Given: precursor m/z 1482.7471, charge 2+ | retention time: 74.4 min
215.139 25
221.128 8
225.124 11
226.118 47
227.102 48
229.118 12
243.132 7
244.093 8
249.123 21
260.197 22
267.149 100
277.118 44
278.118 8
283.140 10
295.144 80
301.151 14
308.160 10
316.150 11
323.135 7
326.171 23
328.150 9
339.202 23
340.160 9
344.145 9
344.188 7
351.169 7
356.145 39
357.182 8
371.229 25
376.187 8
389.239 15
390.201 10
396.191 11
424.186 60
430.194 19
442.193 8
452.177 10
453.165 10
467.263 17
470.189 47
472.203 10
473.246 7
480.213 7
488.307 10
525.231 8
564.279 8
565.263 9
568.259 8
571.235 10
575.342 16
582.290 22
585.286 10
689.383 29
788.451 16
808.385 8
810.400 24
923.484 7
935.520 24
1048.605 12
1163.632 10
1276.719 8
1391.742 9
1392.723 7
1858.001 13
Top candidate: FFEITPEENPQLQDLDIFVNSVEIK (very high, 99%)
Mods: none
Molecular formula: C136H206N30O44
Monoisotopic mass: 2963.4804 Da
Error: -0.3 ppm
Explained intensity: 62%
Backbone bonds with an ion: 14 of 24
Identified fragments: 260.197 y2; 267.149 a2; 283.140 int. VNS-H2O; 295.144 b2; 301.151 int. VNS; 316.150 int. SVE; 328.150 int. TPE; 339.202 int. PQL; 340.160 int. NPQ; 344.145 int. DLD; 356.145 int. PEE; 371.229 y3-H2O; 376.187 int. DIF; 389.239 y3; 390.201 int. FEI; 396.191 a3; 424.186 b3; 430.194 int. NSVE; 467.263 int. PQLQ; 470.189 int. PEEN; 472.203 int. QDLD; 488.307 y4; 575.342 y5; 582.290 int. PQLQD; 689.383 y6; 788.451 y7; 935.520 y8; 1048.605 y9; 1163.632 y10; 1276.719 y11; 1391.742 y12; 1858.001 y16

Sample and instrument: The peptides come from proteins digested with trypsin. Dissociation method: HCD.